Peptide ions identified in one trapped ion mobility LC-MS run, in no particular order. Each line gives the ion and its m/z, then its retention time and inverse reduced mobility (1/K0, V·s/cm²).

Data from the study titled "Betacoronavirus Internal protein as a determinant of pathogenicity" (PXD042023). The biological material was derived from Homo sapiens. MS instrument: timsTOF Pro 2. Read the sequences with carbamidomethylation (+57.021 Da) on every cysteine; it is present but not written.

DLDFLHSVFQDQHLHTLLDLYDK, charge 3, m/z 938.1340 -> 1/K0 1.084, RT 52.6 min
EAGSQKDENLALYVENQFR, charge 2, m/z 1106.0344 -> 1/K0 1.196, RT 41.2 min
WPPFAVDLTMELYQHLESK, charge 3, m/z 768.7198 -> 1/K0 0.980, RT 55.2 min
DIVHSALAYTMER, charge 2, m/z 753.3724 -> 1/K0 1.026, RT 41.3 min
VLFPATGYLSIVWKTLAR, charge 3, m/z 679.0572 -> 1/K0 0.971, RT 55.8 min
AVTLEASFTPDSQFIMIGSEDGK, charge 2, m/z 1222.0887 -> 1/K0 1.298, RT 49.2 min
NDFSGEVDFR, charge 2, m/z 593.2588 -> 1/K0 0.890, RT 31.2 min
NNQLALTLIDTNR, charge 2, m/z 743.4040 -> 1/K0 1.037, RT 40.1 min
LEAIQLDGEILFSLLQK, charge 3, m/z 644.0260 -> 1/K0 0.896, RT 57.5 min
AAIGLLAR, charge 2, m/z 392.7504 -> 1/K0 0.778, RT 28.4 min
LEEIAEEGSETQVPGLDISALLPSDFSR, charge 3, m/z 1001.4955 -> 1/K0 1.064, RT 53.8 min
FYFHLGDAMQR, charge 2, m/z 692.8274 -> 1/K0 1.017, RT 37.3 min
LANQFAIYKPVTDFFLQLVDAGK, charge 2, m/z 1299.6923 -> 1/K0 1.378, RT 57.4 min
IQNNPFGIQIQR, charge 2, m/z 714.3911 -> 1/K0 1.000, RT 37.6 min
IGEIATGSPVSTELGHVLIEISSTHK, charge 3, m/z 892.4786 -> 1/K0 1.136, RT 48.4 min
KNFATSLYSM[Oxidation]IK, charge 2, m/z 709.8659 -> 1/K0 1.000, RT 32.0 min
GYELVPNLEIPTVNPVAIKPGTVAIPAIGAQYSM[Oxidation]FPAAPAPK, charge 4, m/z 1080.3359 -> 1/K0 1.258, RT 53.6 min
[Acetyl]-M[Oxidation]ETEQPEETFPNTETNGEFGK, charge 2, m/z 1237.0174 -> 1/K0 1.272, RT 38.1 min
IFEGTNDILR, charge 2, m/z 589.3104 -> 1/K0 0.901, RT 35.3 min
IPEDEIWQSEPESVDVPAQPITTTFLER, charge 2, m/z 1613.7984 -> 1/K0 1.486, RT 50.8 min
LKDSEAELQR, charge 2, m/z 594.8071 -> 1/K0 0.890, RT 12.2 min
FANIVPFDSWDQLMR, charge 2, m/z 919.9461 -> 1/K0 1.128, RT 52.9 min
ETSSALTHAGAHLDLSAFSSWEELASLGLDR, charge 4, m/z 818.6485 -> 1/K0 1.031, RT 52.6 min
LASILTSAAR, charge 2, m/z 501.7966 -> 1/K0 0.815, RT 28.4 min
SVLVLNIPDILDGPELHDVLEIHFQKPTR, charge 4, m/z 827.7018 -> 1/K0 1.023, RT 53.4 min
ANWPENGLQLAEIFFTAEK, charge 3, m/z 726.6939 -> 1/K0 0.938, RT 56.4 min
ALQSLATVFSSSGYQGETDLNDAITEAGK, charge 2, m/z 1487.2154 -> 1/K0 1.429, RT 49.4 min
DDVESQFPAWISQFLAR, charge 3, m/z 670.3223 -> 1/K0 0.857, RT 57.3 min
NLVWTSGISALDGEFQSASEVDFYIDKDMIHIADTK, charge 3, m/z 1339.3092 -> 1/K0 1.329, RT 55.2 min
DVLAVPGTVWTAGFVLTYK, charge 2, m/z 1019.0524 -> 1/K0 1.314, RT 55.0 min
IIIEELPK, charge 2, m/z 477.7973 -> 1/K0 0.831, RT 12.2 min
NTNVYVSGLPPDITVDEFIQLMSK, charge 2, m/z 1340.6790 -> 1/K0 1.416, RT 57.0 min
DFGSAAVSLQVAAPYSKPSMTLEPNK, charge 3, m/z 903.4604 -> 1/K0 1.111, RT 43.3 min
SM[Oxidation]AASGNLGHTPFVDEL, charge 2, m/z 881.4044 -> 1/K0 1.098, RT 40.4 min
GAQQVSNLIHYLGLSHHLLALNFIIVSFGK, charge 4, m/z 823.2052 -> 1/K0 1.048, RT 54.6 min
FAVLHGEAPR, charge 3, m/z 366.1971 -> 1/K0 0.741, RT 19.9 min
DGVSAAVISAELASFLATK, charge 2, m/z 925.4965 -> 1/K0 1.253, RT 56.6 min
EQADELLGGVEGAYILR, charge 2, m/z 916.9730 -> 1/K0 1.156, RT 47.2 min
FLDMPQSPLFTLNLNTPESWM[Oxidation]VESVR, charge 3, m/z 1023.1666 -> 1/K0 1.078, RT 55.5 min
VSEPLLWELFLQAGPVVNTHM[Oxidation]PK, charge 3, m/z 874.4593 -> 1/K0 1.101, RT 54.1 min
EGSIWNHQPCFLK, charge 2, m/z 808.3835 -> 1/K0 1.047, RT 35.0 min
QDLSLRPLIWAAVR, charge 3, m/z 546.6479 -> 1/K0 0.814, RT 45.6 min
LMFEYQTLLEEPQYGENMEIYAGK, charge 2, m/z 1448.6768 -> 1/K0 1.413, RT 51.3 min
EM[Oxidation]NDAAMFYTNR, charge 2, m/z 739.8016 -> 1/K0 0.982, RT 27.7 min
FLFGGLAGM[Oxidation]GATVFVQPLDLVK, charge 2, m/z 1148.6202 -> 1/K0 1.303, RT 55.8 min
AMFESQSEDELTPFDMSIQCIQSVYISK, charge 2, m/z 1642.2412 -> 1/K0 1.503, RT 53.7 min
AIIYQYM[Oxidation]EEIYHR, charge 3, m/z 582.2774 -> 1/K0 0.836, RT 33.7 min
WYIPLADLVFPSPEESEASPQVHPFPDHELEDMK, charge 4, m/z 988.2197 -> 1/K0 1.124, RT 53.4 min
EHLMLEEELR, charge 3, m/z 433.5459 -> 1/K0 0.750, RT 30.6 min
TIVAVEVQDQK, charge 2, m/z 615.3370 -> 1/K0 0.908, RT 24.8 min
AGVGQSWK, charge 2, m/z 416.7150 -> 1/K0 0.744, RT 13.5 min
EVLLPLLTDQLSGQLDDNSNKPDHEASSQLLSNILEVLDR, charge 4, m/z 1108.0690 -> 1/K0 1.047, RT 57.9 min
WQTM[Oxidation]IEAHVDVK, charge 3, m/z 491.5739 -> 1/K0 0.804, RT 27.8 min
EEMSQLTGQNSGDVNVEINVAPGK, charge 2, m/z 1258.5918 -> 1/K0 1.296, RT 38.5 min
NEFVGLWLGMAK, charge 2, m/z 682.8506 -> 1/K0 0.962, RT 49.2 min
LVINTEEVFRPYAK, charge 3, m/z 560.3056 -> 1/K0 0.886, RT 38.6 min
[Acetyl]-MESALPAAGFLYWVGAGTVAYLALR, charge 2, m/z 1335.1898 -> 1/K0 1.540, RT 58.6 min
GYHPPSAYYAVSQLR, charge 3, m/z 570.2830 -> 1/K0 0.864, RT 32.7 min
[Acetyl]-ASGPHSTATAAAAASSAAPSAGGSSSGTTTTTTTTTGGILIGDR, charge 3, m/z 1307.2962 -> 1/K0 1.282, RT 36.9 min
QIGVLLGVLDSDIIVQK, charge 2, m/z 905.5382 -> 1/K0 1.212, RT 52.9 min
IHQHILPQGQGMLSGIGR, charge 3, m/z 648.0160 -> 1/K0 0.893, RT 31.2 min
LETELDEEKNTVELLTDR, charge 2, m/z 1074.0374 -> 1/K0 1.242, RT 41.2 min